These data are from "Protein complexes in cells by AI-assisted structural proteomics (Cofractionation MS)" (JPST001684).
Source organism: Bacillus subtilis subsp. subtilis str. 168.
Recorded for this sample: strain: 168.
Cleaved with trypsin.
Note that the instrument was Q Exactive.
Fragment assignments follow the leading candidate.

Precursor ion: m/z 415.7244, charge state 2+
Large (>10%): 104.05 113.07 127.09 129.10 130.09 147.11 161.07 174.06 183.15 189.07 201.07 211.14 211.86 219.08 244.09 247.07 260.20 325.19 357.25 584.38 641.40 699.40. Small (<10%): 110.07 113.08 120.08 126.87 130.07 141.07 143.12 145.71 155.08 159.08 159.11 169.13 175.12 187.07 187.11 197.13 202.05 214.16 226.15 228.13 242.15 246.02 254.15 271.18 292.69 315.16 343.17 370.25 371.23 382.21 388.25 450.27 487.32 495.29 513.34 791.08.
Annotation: y1 +K = 147.11 | y2 +I = 260.20 | y3 +P = 357.25 | y5 +GV = 513.34 | y6 +A = 584.38 | y6^2 = 292.69 | y7 +D = 699.40 | b2 +MD = 247.07 | y1-18 = 129.10 | y1-17 = 130.09 | a2 = 219.08 | int(DA-28) = 159.08 | int(VP-28) = 169.13 | int(PI-28) = 183.15 | int(DA) = 187.07 | int(VP) = 197.13 | int(PI) = 211.14 | int(AGV) = 228.13 | int(DAG) = 244.09 | int(GVP) = 254.15 | int(AGVP) = 325.19 | Imm-M = 104.05
Ranked matches:
1) MDAGVPIK	almost certain, 99%
PTMs: none
Formula: C36H63N9O11S
Theoretical neutral mass: 829.4368 Da
Precursor error: -3.0 ppm
Matched intensity: 59%
Cleavages seen: 6 of 7
Source protein: Polyribonucleotide nucleotidyltransferase (pnp, P50849)
Species: Bacillus subtilis
Peptide ends: one end was not made by the enzyme